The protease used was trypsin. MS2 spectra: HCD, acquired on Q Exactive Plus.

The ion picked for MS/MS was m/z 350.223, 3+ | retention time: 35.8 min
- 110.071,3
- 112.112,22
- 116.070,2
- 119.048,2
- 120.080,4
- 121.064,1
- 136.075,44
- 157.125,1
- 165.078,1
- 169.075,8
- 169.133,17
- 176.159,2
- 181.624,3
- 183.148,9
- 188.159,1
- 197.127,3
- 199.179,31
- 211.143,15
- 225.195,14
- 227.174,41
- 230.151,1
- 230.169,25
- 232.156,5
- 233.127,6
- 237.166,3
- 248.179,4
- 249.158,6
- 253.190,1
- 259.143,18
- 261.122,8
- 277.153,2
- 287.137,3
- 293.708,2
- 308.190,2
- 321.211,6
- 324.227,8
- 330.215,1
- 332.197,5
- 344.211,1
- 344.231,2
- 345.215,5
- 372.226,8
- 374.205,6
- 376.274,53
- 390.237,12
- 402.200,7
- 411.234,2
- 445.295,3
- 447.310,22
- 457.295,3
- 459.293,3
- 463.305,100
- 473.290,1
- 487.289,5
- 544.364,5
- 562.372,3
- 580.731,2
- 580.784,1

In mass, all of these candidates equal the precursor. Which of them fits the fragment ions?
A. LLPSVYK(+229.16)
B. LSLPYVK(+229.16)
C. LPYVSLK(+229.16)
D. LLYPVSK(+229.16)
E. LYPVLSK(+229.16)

Option D. In terms of matched b and y ions, the counts are 3 for A, 1 for B, 3 for C, 8 for D and 5 for E.

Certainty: 95%
Labelled peaks:
m/z 463.305: y_2
m/z 376.274: y_1
m/z 136.075: Imm-Y
m/z 227.174: b_2
m/z 199.179: a_2
m/z 230.169: cleaved tag
m/z 169.133: internal PV-28
m/z 390.237: b_3
m/z 372.226: b_3-18
m/z 261.122: internal YP
m/z 249.158: internal LY-28
m/z 233.127: internal YP-28
m/z 374.205: internal LYP
m/z 321.211: y_4-18^2
m/z 487.289: b_4
m/z 544.364: y_3-18
m/z 232.156: y_2^2
m/z 562.372: y_3
m/z 459.293: a_4
m/z 197.127: internal PV
m/z 445.295: y_2-18
m/z 277.153: internal LY
m/z 330.215: y_4^2